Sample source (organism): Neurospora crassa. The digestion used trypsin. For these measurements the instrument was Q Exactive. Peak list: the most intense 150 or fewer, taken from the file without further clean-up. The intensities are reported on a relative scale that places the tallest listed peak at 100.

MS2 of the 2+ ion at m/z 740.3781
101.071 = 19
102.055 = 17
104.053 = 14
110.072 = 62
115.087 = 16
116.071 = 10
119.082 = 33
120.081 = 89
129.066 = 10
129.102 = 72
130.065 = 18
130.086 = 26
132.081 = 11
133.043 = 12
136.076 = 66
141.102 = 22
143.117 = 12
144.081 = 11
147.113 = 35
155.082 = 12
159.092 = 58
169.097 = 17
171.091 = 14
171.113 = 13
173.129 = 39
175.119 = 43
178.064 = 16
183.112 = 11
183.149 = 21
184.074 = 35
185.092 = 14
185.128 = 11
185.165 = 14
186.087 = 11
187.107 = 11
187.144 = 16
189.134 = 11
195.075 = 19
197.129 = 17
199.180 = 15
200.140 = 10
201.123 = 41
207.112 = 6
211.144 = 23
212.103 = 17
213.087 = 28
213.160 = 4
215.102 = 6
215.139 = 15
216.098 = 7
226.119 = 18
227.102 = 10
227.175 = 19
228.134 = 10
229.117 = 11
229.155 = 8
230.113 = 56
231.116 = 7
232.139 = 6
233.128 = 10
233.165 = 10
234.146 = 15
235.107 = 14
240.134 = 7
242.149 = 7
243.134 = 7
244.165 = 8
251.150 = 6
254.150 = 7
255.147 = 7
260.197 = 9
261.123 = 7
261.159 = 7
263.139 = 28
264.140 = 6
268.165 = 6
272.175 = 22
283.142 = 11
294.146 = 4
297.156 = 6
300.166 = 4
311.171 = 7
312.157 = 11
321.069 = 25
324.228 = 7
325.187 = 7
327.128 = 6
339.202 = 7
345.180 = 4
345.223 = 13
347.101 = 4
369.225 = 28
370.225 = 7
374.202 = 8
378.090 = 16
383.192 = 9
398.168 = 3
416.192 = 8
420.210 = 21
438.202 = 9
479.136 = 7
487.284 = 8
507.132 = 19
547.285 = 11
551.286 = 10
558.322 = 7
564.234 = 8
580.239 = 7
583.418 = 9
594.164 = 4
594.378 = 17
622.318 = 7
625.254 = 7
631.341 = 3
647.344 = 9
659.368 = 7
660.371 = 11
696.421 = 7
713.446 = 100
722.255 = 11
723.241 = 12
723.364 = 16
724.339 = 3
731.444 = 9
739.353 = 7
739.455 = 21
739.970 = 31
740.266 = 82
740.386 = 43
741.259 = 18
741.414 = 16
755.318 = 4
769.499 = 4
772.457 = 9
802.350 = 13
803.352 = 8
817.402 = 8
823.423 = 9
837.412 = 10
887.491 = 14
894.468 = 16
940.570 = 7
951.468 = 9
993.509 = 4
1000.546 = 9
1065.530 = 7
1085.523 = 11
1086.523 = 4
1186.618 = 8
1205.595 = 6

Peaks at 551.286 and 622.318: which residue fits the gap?
The spacing comes out at 71.032. That corresponds to alanine (A), residue mass 71.037.

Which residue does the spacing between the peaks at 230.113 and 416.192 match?
Here the gap is 186.079, a match for tryptophan (W) with its residue mass of 186.079.

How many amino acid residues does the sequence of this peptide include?
Residue count: 13.

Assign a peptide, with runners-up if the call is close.
TQWLDLTALGSM(ox)K [99%]

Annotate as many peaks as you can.
147.11: y1 | 294.15: y2 | 438.20: y4 | 551.29: y5 | 622.32: y6 | 723.36: y7 | 230.11: b2 | 416.19: b3 | 1186.62: b11 | 129.10: y1-H2O | 130.09: y1-NH3 | 374.20: y4-CH4SO | 487.28: y5-CH4SO | 558.32: y6-CH4SO | 659.37: y7-CH4SO | 772.46: y8-CH4SO | 212.10: b2-H2O | 213.09: b2-NH3 | 101.07: immonium Q | 104.05: immonium M | 159.09: immonium W | 231.12: b2 isotope

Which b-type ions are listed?
b2, b3 and b11.

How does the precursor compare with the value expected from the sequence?
m/z calculated: 740.3792. Resulting error: -1.5 ppm.

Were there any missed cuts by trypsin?
There are none.

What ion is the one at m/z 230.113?
m/z 230.113 = b2; the first 2 residues (TQ), charge 1+.